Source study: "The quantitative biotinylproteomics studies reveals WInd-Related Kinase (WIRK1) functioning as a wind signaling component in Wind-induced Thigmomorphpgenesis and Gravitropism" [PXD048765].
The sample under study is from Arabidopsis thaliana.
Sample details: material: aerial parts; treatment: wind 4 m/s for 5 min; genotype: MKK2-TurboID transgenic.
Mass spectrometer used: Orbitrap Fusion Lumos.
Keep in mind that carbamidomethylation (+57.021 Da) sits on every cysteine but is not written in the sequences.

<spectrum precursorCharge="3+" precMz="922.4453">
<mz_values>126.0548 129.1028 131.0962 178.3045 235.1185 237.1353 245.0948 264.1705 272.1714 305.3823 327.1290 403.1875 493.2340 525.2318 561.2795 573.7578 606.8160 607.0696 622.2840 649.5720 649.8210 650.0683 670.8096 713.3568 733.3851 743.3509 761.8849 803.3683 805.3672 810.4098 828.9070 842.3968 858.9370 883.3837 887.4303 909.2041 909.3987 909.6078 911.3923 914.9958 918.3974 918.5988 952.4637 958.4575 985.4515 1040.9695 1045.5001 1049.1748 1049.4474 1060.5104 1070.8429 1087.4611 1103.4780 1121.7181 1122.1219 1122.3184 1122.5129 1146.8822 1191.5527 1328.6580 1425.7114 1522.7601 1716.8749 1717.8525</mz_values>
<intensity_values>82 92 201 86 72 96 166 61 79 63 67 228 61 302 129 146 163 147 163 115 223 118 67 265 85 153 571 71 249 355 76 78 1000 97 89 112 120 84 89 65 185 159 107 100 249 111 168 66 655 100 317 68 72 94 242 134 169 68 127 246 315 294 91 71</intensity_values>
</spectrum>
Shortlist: not identified